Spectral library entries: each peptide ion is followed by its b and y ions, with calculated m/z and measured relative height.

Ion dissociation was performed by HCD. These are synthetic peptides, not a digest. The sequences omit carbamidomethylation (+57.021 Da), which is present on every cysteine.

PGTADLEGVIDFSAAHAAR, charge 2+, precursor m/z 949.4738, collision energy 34
155.081	15	b2
175.119	100	y1
256.129	17	b3
327.166	8	b4
442.193	39	b5
684.320	20	b7
741.341	12	b8
830.427	45	y8
840.410	13	b9
945.454	34	y9
1058.538	57	y10
1157.606	9	y11
1214.628	84	y12
1343.670	52	y13
1456.754	32	y14
1571.781	20	y15
1642.818	10	y16

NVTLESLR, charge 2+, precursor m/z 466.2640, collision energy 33
175.119	13	y1
214.119	12	b2
288.203	3	y2
309.184	1	y5 2+
315.166	3	b3
359.708	1	y6 2+
375.235	14	y3
504.278	19	y4
557.293	1	b5
617.362	26	y5
718.409	100	y6
817.478	2	y7

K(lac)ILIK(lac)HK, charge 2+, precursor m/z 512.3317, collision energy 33
147.113	7	y1
284.172	37	y2
314.207	32	b2
355.732	2	y5 2+
427.292	22	b3
484.288	31	y3
540.376	3	b4
597.372	25	y4
710.456	100	y5
823.540	19	y6

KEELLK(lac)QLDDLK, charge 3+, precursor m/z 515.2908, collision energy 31
147.113	100	y1
258.145	75	b2
260.197	54	y2
366.200	9	y6 2+
375.224	36	y3
466.258	9	y7 2+
490.251	27	y4
500.271	31	b4
603.335	55	y5
613.356	69	b5
731.393	59	y6
813.472	4	b6
931.509	20	y7
941.530	12	b7

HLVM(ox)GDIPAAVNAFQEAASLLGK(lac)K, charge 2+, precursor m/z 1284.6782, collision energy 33
147.113	17	y1
251.150	100	b2
347.229	28	y2
350.219	36	b3
404.250	46	y3
497.254	15	b4
517.334	33	y4
554.276	4	b5
630.419	12	y5
653.335	9	b13 2+
669.302	53	b6
717.451	24	y6
782.387	60	b7
788.488	14	y7
859.525	22	y8
950.476	5	b9
988.567	11	y9
1021.514	9	b10
1116.626	10	y10
1120.582	7	b11
1263.694	9	y11
1305.662	7	b13
1334.731	9	y12
1448.774	13	y13
1786.970	21	y17

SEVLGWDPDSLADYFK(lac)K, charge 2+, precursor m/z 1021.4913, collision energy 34
147.113	5	y1
217.082	100	b2
316.150	68	b3
347.229	26	y2
429.234	4	b4
486.256	5	b5
494.297	19	y3
628.314	5	y10 2+
657.361	28	y4
672.335	3	b6
772.388	16	y5
787.362	2	b7
843.425	16	y6
956.509	6	y7
1043.541	14	y8
1158.568	5	y9
1255.620	60	y10
1370.647	22	y11
1556.727	6	y12
1613.748	11	y13
1726.832	2	y14

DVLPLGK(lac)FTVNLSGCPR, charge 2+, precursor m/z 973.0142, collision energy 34
175.119	31	y1
215.103	100	b2
272.172	33	y2
328.187	25	b3
425.239	20	b4
432.202	8	y3
489.224	10	y4
795.461	7	b7
1407.705	33	y12

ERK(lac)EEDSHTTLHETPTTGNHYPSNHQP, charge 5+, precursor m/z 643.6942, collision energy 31
116.071	39	y1
244.129	9	y2
291.635	6	y5 2+
340.162	10	y6 2+
381.188	2	y3
421.693	7	y7 2+
473.709	4	b7 2+
483.888	17	y13 3+
486.267	2	b3
495.231	5	y4
512.574	4	b12 3+
542.239	5	b8 2+
555.589	41	b13 3+
582.263	17	y5
589.271	42	b14 3+
592.763	13	b9 2+
621.622	4	b15 3+
643.966	4	y17 3+
655.305	6	b16 3+
679.316	100	y6
699.828	24	b11 2+
711.331	1	y19 3+
725.329	10	y13 2+
744.352	7	b5
746.009	12	b19 3+
768.358	23	b12 2+
775.853	9	y14 2+
786.028	5	y21 3+
791.695	10	b20 3+
832.879	20	b13 2+
846.049	6	b21 3+
859.379	23	b6
878.400	3	b22 3+
883.403	13	b14 2+
945.425	34	b24 3+
946.411	11	b7
979.438	4	y8
982.453	13	b16 2+
1061.488	6	b18 2+
1118.509	33	b19 2+
1150.502	4	y10
1268.570	3	b21 2+
1300.573	2	y23 2+

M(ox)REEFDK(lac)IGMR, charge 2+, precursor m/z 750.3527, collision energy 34
175.119	100	y1
363.181	2	y3
676.381	8	y5
676.835	2	y10 2+
791.408	2	y6
824.324	2	b6
938.476	2	y7
1024.440	1	b7
1067.519	2	y8
1196.562	3	y9
1325.586	4	b10

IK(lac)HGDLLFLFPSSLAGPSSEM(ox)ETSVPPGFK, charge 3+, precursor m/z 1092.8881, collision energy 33
147.113	11	y1
294.181	6	y2
448.255	17	y4
498.779	6	b8 2+
545.308	100	y5
736.399	14	b6
832.456	5	y8
849.483	15	b7
996.551	26	b8
1084.514	47	y21 2+
1109.635	22	b9
1256.704	23	b10
1565.715	6	y15

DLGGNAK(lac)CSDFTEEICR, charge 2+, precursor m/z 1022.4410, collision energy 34
175.119	100	y1
229.118	72	b2
286.140	22	b3
343.161	26	b4
457.204	27	b5
528.241	77	b6
728.357	19	b7
1701.721	91	y13

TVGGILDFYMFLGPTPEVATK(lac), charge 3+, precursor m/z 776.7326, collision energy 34
110.071	100	y1 2+
201.123	7	b2
315.166	13	b4
428.250	5	b5
803.430	9	b8
817.430	6	y7
1036.026	10	y18 2+

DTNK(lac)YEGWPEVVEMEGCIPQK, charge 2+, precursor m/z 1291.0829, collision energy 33
147.113	25	y1
275.171	36	y2
331.125	30	b3
372.224	100	y3
531.241	76	b4

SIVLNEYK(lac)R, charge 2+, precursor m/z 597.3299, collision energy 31
175.119	19	y1
201.123	100	b2
300.192	40	b3
375.235	6	y2
391.196	1	y5 2+
413.276	2	b4
447.738	2	y6 2+
497.272	3	y7 2+
527.319	1	b5
538.298	19	y3
656.361	1	b6
667.341	21	y4
781.384	83	y5
819.425	1	b7
894.468	70	y6
993.536	49	y7
1106.620	1	y8